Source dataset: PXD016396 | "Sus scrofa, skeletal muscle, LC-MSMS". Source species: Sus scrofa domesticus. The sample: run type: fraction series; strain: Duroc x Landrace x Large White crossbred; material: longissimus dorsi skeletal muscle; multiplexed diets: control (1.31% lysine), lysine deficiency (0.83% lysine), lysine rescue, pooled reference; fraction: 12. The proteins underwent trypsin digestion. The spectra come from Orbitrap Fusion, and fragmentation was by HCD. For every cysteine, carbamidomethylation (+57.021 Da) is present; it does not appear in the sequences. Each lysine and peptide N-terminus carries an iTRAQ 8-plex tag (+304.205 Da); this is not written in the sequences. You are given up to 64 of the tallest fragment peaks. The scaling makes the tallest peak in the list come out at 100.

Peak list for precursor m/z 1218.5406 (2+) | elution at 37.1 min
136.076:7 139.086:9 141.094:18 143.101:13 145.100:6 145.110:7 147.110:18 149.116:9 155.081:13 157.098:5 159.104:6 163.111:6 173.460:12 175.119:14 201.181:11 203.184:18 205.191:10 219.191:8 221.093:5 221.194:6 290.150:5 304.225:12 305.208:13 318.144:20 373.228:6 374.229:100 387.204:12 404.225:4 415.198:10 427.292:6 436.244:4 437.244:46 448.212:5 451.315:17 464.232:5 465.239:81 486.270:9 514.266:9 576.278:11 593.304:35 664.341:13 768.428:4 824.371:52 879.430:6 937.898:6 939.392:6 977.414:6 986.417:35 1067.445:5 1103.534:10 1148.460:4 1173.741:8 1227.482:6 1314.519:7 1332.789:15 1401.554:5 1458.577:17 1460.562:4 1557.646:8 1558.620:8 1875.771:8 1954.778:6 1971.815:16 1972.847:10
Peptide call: CPPGYVGSSCQDCAPGYTR (confidence 99%)
Error: +2.3 ppm
Matched intensity: 51%
Bonds covered: 13 of 18
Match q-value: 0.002
Precursor neutral mass: 2435.067 Da
Annotation: 136.076 (imm. Y), 155.081 (internal PG), 157.098 (internal VG), 175.119 (y1), 221.093 (internal GY), 318.144 (internal PGY), 415.198 (internal PPGY), 437.244 (a1), 465.239 (b1), 514.266 (internal PPGYV), 576.278 (y5-NH3), 593.304 (y5), 664.341 (y6), 824.371 (y7), 879.430 (b5), 937.898 (y17(2+)), 939.392 (y8), 977.414 (y18-H2O(2+)), 986.417 (y18(2+)), 1067.445 (y9), 1227.482 (y10), 1314.519 (y11), 1401.554 (y12), 1458.577 (y13), 1557.646 (y14), 1954.778 (y18-NH3), 1971.815 (y18)